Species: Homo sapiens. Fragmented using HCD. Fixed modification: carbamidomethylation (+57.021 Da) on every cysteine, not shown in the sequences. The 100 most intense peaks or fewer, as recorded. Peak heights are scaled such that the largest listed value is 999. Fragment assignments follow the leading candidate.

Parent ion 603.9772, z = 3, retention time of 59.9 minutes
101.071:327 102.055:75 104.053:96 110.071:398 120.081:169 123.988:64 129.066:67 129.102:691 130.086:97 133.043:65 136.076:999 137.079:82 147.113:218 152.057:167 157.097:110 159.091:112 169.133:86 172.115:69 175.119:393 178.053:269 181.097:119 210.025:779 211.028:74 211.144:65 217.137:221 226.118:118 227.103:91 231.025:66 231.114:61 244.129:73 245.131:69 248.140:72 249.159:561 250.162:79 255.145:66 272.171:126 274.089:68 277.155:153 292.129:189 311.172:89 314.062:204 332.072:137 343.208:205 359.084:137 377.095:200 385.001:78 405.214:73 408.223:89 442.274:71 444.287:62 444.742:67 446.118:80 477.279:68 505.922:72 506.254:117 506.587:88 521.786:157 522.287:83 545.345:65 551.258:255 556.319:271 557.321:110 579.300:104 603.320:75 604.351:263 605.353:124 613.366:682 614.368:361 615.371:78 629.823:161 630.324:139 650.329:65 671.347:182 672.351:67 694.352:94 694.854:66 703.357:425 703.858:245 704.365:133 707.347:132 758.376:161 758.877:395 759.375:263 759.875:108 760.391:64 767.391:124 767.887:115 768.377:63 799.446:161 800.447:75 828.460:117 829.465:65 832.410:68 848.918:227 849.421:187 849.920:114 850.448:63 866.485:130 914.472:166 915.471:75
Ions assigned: imm(Y) = 136.076 | a2 = 249.159 | y12 2+ = 703.357 | y13-NH3 2+ = 758.877 | y1 = 175.119 | imm(Q) = 101.071 | y5 = 556.319 | y13-NH3 2+ 13C = 759.375 | y12 2+ 13C = 703.858 | y14 2+ = 848.918 | y3 = 343.208 | y14 2+ 13C = 849.421 | y6 = 671.347 | imm(F) = 120.081 | y8 = 914.472 | y13-H2O 2+ = 758.376 | y11 2+ = 629.823 | y7 = 799.446 | y9 2+ = 521.786 | b2 = 277.155 | y11 2+ 13C = 630.324 | y12 2+ 13C2 = 704.365 | y2 = 272.171 | y13 2+ = 767.391 | y13 2+ 13C = 767.887 | y14 2+ 13C2 = 849.920 | y5 13C = 557.321 | y13-NH3 2+ 13C2 = 759.875 | y10 2+ = 579.300 | y12-H2O 2+ = 694.352 | y9 2+ 13C = 522.287 | imm(Y) 13C = 137.079 | a2 13C = 250.162 | y7 13C = 800.447 | y8 13C = 915.471 | b3 = 405.214 | y4 = 442.274 | y6 13C = 672.351 | y2-NH3 = 255.145 | y12-H2O 2+ 13C = 694.854
ID: IYQFTDKDKDNVAPR
Estimated probability: 99%
Elemental formula: C80H124N22O26; Calculated mass: 1808.9057 Da; Protein's organism: Homo sapiens; Measured neutral mass: 1808.910 Da; Order not shown by the fragments: none